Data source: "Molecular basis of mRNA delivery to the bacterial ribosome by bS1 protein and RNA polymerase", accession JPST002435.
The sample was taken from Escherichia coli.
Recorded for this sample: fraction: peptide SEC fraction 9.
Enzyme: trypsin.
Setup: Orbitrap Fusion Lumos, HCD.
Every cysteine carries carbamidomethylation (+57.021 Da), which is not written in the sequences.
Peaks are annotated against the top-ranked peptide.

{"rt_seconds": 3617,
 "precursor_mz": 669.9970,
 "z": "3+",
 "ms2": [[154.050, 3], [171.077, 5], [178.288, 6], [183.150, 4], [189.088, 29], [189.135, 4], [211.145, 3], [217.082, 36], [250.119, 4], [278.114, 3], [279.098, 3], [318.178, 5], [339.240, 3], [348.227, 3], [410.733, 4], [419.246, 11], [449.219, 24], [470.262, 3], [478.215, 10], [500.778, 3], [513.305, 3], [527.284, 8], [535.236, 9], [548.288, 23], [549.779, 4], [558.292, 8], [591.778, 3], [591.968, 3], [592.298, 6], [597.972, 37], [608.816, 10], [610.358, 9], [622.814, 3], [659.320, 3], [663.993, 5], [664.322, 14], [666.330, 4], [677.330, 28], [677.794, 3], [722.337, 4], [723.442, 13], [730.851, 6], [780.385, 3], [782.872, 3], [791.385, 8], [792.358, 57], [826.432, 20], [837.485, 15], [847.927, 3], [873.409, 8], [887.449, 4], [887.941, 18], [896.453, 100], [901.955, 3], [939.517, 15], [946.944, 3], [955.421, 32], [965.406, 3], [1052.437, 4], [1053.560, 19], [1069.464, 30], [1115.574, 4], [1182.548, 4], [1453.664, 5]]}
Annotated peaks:
- 1453.664: y12
- 791.385: y13^2 +K
- 847.927: y14^2 +I
- 896.453: y15^2 +P
- 597.972: y15^3
- 217.082: b2 +SE
- 782.872: y13-NH3^2
- 887.449: y15-H2O^2
- 887.941: y15-NH3^2
- 189.088: a2
- 663.993: p-H2O^3
- 664.322: p-NH3^3
- 339.240: internal-PIK
Leading candidate: SEPIKGDLLNYDEVMER
Assignment confidence: 90%
PTMs: none
Mass error: +3.6 ppm
Backbone bonds with an ion: 4 of 16
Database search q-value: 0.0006
From protein: Formate acetyltransferase (pflB, A0A9Q6ZEF8)
Position in protein: 463-479
Residues whose order the peaks leave open: S1-E2, G6-R17